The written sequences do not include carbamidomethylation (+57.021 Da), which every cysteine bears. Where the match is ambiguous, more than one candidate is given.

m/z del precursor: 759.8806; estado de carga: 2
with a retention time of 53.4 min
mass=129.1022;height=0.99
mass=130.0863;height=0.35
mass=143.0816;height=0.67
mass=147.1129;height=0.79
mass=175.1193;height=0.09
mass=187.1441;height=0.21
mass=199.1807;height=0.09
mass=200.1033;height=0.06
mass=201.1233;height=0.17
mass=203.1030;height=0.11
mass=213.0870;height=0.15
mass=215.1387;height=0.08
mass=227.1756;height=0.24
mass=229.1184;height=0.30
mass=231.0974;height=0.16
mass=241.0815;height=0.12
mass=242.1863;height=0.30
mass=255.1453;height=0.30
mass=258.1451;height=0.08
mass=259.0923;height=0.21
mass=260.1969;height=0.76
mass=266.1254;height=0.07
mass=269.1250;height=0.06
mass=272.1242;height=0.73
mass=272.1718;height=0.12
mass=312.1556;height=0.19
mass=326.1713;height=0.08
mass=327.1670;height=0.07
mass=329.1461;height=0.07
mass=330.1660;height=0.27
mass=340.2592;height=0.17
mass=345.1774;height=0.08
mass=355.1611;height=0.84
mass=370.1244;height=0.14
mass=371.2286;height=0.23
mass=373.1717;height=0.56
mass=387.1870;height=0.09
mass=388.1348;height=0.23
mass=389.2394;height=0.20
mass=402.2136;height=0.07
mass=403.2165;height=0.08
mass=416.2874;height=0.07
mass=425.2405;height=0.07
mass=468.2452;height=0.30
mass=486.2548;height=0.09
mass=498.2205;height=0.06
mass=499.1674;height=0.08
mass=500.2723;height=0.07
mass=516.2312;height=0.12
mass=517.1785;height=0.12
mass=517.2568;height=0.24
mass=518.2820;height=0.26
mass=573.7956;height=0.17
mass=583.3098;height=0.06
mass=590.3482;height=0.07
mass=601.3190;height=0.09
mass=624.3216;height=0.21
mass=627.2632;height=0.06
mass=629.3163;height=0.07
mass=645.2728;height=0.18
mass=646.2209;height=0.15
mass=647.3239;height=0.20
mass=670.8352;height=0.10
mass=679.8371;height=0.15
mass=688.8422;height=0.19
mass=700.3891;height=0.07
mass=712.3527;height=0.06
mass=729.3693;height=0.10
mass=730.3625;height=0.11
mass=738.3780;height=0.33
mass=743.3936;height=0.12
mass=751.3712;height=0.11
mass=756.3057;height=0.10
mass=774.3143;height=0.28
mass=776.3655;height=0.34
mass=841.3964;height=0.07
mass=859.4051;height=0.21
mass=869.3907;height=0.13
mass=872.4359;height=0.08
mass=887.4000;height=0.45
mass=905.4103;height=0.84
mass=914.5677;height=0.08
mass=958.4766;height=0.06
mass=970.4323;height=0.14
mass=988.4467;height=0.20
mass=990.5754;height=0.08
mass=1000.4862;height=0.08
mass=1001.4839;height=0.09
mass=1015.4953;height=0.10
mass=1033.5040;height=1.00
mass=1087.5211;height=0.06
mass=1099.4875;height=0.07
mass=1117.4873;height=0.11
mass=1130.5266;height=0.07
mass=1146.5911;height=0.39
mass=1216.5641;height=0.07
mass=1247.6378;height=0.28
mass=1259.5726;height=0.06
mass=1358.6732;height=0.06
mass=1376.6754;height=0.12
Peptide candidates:
1. (+43.01)-VETLKEEEEELK [confident, 99%]
Chemical formula: C64H107N15O27
Calculated mass: 1517.7461 Da
Intensity explained: 71%
Bond coverage: 11 of 11
Residues whose order the peaks leave open: none
Explained peaks:
y1	147.11
y2	260.20
y3	389.24
y4	518.28
y5	647.32
y6	776.37
y7	905.41
y8	1033.50
y8^2+	517.26
y9	1146.59
y9^2+	573.80
y10	1247.64
y10^2+	624.32
y11	1376.68
y11^2+	688.84
b1	143.08
b2	272.12
b3	373.17
b4	486.25
b6	743.39
b7	872.44
b8	1001.48
b9	1130.53
b10	1259.57
y1-H2O	129.10
y1-NH3	130.09
y2-H2O	242.19
y3-H2O	371.23
y4-H2O	500.27
y5-H2O	629.32
y7-H2O	887.40
y8-H2O	1015.50
y11-H2O	1358.67
y11-H2O^2+	679.84
b3-H2O	355.16
b4-H2O	468.25
a3	345.18
parent-NH3^2+	751.37
internal TL-CO	187.14
internal ET-CO	203.10
internal ET-H2O	213.09
internal TL	215.14
internal ET	231.10
internal EE-H2O	241.08
internal KE	258.15
internal EE	259.09
internal EEE-H2O	370.12
internal KEE	387.19
internal EEE	388.13
internal KEEE	516.23
internal EEEE	517.18

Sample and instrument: The sample analysed here came from Homo sapiens. Recorded for this sample: clinical group: histologically normal; time: adult; material: CD4+ T cells; extract: basic reversed-phase peptide fractionation; method: basic reversed-phase fractionation, LTQ Orbitrap Elite; fraction: 04. Protease: trypsin. The spectra were recorded with HCD fragmentation.